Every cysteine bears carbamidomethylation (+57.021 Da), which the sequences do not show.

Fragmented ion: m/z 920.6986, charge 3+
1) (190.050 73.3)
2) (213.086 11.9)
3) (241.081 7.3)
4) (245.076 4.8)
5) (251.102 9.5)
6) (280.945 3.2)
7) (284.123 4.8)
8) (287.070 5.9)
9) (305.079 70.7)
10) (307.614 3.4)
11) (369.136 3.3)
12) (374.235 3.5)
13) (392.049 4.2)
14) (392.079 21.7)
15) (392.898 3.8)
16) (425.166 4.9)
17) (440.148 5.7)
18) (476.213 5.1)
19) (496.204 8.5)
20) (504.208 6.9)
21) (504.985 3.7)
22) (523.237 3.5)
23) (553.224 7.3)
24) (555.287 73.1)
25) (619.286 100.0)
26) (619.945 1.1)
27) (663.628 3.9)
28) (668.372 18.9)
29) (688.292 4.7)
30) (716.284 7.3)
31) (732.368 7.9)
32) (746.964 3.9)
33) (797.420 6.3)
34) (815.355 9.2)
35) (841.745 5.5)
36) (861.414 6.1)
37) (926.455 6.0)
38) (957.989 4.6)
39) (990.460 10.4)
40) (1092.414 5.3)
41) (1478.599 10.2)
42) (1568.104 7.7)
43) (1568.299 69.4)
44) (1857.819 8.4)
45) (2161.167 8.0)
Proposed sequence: [Acetyl]-M[Oxidation]DYPDPDAGYVDEDEEEIPM[Oxidation]AER (prob. 0.90)
PTMs: acetylation on the N-terminus, oxidation on M1 and oxidation on M20 | Monoisotopic mass: 2759.0738 Da | Matched intensity: 68% | Cleavages seen: 7 of 22 | Precursor neutral mass: 2759.074 Da
Fragment assignments:
| m/z | ion |
|---|---|
| 619.286 | y5 |
| 732.368 | y6 |
| 861.414 | y7 |
| 990.460 | y8 |
| 1478.599 | y12 |
| 190.050 | b1 |
| 305.079 | b2 |
| 555.287 | y5-CH4SO |
| 668.372 | y6-CH4SO |
| 926.455 | y8-CH4SO |
| 241.081 | b2-CH4SO |
| 287.070 | b2-H2O |
| 440.148 | a3 |
| 213.086 | PD internal |
| 245.076 | DE internal |
| 284.123 | PDA internal |
| 425.166 | PDPD internal |
| 496.204 | PDPDA internal |
| 504.208 | PDAGY internal |
| 553.224 | PDPDAG internal |

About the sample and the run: Sample: Schistosoma mansoni. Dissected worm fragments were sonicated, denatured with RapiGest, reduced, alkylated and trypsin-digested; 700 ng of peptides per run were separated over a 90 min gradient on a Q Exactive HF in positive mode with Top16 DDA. Conditions of this sample: material: esophageal fragment of adult worm; time: adult, 45 days after mouse infection. Enzyme: trypsin. Analysis was carried out on Q Exactive HF.